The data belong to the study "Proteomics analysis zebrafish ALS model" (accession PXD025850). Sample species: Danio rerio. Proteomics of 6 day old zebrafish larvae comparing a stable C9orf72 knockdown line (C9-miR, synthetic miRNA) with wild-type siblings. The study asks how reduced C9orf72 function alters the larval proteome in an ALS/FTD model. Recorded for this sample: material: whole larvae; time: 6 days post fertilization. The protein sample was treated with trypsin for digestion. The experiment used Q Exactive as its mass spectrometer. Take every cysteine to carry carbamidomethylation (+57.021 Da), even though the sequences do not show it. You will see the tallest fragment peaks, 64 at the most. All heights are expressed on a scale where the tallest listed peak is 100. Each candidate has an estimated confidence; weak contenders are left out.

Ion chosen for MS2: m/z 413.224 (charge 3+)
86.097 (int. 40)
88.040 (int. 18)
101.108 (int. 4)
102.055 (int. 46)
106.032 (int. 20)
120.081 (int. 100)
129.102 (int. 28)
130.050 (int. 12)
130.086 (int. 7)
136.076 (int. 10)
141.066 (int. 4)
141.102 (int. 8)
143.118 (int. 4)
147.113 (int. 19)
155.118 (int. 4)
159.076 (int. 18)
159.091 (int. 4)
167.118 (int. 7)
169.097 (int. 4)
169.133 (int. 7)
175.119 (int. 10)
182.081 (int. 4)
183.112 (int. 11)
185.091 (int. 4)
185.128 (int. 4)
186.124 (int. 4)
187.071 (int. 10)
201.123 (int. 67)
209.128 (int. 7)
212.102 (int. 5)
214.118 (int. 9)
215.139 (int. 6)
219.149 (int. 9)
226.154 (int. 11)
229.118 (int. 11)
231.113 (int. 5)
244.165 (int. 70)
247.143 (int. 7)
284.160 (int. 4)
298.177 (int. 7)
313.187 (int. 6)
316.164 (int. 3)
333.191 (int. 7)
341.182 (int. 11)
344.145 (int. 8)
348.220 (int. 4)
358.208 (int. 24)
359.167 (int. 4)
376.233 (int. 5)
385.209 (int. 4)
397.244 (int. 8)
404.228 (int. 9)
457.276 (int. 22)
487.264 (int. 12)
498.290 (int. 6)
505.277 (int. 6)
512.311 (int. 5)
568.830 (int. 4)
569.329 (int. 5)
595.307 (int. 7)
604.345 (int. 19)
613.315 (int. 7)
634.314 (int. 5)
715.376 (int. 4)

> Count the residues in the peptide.
The peptide is 11 residues long.

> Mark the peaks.
147.113 [y1] | 244.165 [y2] | 358.208 [y3] | 457.276 [y4] | 604.345 [y5] | 333.191 [b3] | 404.228 [b4] | 505.277 [b5] | 634.314 [b6] | 129.102 [y1-H2O] | 130.086 [y1-NH3] | 226.154 [y2-H2O] | 341.182 [y3-NH3] | 715.376 [y6-H2O] | 316.164 [b3-NH3] | 487.264 [b5-H2O] | 101.108 [a1] | 376.233 [a4] | 102.055 [imm E] | 120.081 [imm F]

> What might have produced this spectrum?
KFGATEFVNPK
Conf.: 98%

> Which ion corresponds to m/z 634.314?
m/z: 634.314 | Ion: b6 | Description: the first 6 residues (KFGATE), charge 1+

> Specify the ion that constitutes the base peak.
Ion: imm F. m/z: 120.081. Corresponds to the immonium ion of phenylalanine.